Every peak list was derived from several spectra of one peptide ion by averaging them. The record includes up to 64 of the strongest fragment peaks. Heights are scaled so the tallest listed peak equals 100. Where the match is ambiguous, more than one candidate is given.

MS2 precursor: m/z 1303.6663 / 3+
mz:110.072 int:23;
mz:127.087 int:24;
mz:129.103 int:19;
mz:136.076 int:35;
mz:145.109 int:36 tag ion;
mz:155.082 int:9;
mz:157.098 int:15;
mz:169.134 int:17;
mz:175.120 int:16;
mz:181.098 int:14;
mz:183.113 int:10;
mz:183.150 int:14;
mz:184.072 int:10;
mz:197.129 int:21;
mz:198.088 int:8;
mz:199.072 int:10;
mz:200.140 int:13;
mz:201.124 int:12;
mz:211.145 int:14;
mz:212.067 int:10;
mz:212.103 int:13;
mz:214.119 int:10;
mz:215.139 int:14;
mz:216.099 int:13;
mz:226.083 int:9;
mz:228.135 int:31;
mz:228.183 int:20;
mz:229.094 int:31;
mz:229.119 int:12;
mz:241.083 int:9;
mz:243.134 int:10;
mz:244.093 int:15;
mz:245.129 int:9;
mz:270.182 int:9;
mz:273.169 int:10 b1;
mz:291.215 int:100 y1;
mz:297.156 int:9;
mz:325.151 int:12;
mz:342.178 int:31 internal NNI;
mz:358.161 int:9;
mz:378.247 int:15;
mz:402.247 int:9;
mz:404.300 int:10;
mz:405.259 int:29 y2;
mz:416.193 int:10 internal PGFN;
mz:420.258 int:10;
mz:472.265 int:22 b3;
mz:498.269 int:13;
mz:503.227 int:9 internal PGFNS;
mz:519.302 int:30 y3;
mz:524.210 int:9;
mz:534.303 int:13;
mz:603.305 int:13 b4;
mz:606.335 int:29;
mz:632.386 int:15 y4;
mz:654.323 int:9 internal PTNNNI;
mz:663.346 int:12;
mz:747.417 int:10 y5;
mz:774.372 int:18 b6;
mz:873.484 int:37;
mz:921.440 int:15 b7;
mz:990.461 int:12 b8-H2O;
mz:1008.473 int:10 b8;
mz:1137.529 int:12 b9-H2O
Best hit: [+144.1021]-QAQMGNFSFPGFNSPVLPTNNNILTNTLDINNK[+144.1021] - good, 90%
PTMs: an iTRAQ 4-plex tag on the N-terminus and an iTRAQ 4-plex tag on K33
Formula: C167[13C]6H270N46[15N]2O53S
Calculated monoisotopic mass: 3907.9771 Da
Share of listed intensity explained: 36%
Stretches of unproven order: A2-Q3, G5-N6, F9-L28

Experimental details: The material is from Plasmodium falciparum. MS/MS fragmentation: HCD.